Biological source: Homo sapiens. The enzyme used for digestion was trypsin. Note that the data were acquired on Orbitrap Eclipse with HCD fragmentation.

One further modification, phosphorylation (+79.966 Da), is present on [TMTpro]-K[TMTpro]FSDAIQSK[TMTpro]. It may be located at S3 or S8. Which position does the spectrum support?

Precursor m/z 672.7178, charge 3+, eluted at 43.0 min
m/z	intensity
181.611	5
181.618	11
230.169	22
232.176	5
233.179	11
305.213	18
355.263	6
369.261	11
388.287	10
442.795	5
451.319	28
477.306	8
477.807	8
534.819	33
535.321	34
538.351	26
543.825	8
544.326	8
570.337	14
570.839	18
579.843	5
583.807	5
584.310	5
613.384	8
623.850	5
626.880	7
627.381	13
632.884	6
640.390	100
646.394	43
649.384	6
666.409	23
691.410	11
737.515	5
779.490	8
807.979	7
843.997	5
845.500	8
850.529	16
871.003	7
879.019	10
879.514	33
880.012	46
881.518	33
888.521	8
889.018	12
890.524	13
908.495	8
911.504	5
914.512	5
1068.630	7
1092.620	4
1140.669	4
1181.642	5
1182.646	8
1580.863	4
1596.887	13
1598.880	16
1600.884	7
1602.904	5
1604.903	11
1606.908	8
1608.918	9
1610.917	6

y2 at 538.351, y3 at 666.409 and y5 at 850.529: consistent with S3, not with S8. The modification is assigned to S3: [TMTpro]-K[TMTpro]FS[Phospho]DAIQSK[TMTpro].

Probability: 0.99
Matched peaks: 451.32 -> y1; 538.35 -> y2; 666.41 -> y3; 779.49 -> y4; 850.53 -> y5; 737.52 -> b1; 369.26 -> b1^2; 442.80 -> b2^2; 583.81 -> b4^2; 649.38 -> y3-NH3; 1181.64 -> y8-H3PO4; 477.31 -> b3-H3PO4^2; 1068.63 -> b4-H3PO4; 534.82 -> b4-H3PO4^2; 570.34 -> b5-H3PO4^2; 626.88 -> b6-H3PO4^2; 305.21 -> cleaved tag; 477.81 -> b3-H3PO4^2 isotope; 535.32 -> b4-H3PO4^2 isotope; 570.84 -> b5-H3PO4^2 isotope; 584.31 -> b4^2 isotope